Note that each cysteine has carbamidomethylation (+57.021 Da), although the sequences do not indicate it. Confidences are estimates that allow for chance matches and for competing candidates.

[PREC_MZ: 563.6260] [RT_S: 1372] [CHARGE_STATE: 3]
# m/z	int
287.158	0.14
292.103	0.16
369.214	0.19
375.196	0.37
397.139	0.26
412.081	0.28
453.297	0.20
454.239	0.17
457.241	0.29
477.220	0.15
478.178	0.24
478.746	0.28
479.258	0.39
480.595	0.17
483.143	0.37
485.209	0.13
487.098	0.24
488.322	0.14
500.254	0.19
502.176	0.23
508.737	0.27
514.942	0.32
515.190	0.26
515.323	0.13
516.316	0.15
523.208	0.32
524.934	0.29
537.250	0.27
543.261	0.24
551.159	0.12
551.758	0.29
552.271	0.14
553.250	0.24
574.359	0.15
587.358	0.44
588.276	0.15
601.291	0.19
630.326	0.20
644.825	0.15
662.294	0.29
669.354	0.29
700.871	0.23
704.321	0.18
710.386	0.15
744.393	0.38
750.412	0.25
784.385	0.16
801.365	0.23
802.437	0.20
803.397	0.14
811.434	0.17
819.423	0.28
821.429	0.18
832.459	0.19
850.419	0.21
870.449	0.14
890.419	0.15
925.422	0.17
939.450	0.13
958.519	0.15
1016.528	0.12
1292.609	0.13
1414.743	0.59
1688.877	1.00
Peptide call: TTAKLDGDHYVLNGGK (prob. 0.90)
Modified residues: none | Formula: C73H117N21O25 | Calculated monoisotopic mass: 1687.8529 Da | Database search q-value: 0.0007 | Measured neutral mass: 1687.856 Da | Order not fixed by the main ion series: T1-L5, D6-H9, N13-K16
Fragment matches: 375.196 -> y4, 587.358 -> y6, 750.412 -> y7, 515.323 -> b5, 939.450 -> b9, 551.758 -> b10 2+, 601.291 -> b11 2+, 870.449 -> y8-NH3, 669.354 -> b7-H2O, 784.385 -> b8-H2O

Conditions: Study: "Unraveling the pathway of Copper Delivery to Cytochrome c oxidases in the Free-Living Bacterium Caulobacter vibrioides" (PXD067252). The specimen is from Caulobacter vibrioides NA1000. Experimental condition: strain: NA1000; material: whole cells. The peptides result from digestion with trypsin. These spectra were measured on timsTOF Pro.